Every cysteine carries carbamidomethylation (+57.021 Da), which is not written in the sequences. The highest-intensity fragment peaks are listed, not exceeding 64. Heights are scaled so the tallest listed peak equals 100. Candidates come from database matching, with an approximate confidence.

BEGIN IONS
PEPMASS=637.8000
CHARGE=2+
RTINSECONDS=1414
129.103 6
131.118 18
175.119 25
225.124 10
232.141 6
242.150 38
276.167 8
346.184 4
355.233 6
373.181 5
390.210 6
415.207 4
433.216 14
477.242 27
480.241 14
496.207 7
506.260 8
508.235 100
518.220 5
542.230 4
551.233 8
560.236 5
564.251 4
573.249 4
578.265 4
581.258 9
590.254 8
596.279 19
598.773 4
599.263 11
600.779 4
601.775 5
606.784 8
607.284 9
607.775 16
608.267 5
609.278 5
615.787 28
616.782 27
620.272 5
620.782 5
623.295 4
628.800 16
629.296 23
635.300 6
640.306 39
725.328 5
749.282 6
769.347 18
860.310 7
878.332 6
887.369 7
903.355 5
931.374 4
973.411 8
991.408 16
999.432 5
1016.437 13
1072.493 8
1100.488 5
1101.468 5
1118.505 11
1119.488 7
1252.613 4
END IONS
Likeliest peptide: IQLEEYSNTR with a sodium ion in place of a proton (+21.982 Da); the site is not settled [fairly confident, 90%]
From protein: Cyclic GMP-AMP synthase (CGAS, Q8N884)
Organism: Homo sapiens
Matched peaks: 175.12 is y1; 225.12 is b2-NH3; 242.15 is b2; 276.17 is y2; 355.23 is b3; 373.18 is y3-NH3; 390.21 is y3; 477.24 is y4; 506.26 is b4; 581.26 is y9 2+; 628.80 is prec-H2O 2+; 629.30 is prec-NH3 2+; 635.30 is b5; 640.31 is y5; 769.35 is y6; 903.36 is y7-NH3; 999.43 is b8; 1016.44 is y8-NH3; 1072.49 is a9; 1100.49 is b9

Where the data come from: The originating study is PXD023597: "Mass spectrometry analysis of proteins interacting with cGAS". The origin of the sample is Homo sapiens. Sample details: strain: HEK293A; material: cell lysate immunoprecipitate; extract: S-protein agarose pull-down, SDS-PAGE gel slices, trypsin digest. The protein sample was treated with trypsin for digestion. Measured on LTQ Orbitrap Elite (HCD).